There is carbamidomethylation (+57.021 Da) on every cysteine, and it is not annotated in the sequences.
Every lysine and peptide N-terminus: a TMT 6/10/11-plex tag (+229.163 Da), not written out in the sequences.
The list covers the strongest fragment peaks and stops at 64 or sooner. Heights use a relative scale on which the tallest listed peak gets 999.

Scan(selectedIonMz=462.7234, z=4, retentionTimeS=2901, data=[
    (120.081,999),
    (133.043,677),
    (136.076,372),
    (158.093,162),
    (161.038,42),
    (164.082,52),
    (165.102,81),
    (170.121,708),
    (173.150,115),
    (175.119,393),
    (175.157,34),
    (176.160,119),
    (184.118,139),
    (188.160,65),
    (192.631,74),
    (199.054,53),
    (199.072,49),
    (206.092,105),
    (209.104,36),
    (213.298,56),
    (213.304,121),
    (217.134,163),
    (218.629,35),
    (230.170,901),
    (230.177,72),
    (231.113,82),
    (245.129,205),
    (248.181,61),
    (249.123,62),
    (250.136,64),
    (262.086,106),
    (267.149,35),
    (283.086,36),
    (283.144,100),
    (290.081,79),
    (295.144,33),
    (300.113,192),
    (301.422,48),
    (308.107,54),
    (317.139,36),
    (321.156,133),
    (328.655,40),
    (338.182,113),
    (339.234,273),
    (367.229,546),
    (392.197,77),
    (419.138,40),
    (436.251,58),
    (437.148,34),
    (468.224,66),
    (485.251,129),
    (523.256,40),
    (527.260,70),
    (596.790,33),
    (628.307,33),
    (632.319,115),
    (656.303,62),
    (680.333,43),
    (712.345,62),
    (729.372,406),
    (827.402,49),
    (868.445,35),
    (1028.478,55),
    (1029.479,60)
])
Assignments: 120.081 (imm F), 133.043 (imm C(cam)), 136.076 (imm Y), 158.093 (y1-17), 175.119 (y1), 184.118 (b1^2), 217.134 (int. PF-28), 230.170 (tag ion), 245.129 (int. PF), 262.086 (int. CE-28), 267.149 (int. FF-28), 290.081 (int. CE), 295.144 (int. FF), 308.107 (int. FC), 317.139 (int. CR), 321.156 (y2-17), 328.655 (b3^2), 338.182 (y2), 339.234 (a1), 367.229 (b1), 392.197 (int. PFF), 419.138 (int. CEF-18), 437.148 (int. CEF), 468.224 (y3-17), 485.251 (y3), 523.256 (y7^2), 527.260 (b2), 596.790 (y8^2), 628.307 (a3), 632.319 (y4), 656.303 (b3), 712.345 (y5-17), 729.372 (y5), 868.445 (y6-17), 1028.478 (y7-17), 1029.479 (y7-17+i)
Proposed sequence: HCEFCRPFFYR (prob. 0.99)
Mods: only the fixed ones
Formula: C82[13C]4H119N22[15N]O19S2
Error: +2.5 ppm
Explained intensity: 72%
Bond coverage: 9 of 10
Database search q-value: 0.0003
Protein: Laminin subunit beta-2 (Lamb2, Q61292)
Position in protein: 388-398
Measured neutral mass: 1846.864 Da
Residues whose order the peaks leave open: C5-R6

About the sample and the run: Origin (species): Mus musculus. Recorded for this sample: run type: fraction series; material: hippocampus; time: 12 months of age; extract: RIPA-insoluble fraction (8 M urea, 2% SDS); tmt mix: wild type and N40K transgenic; fraction: 15. Digestion: trypsin. The instrument in this experiment was Q Exactive HF; ions were fragmented by HCD.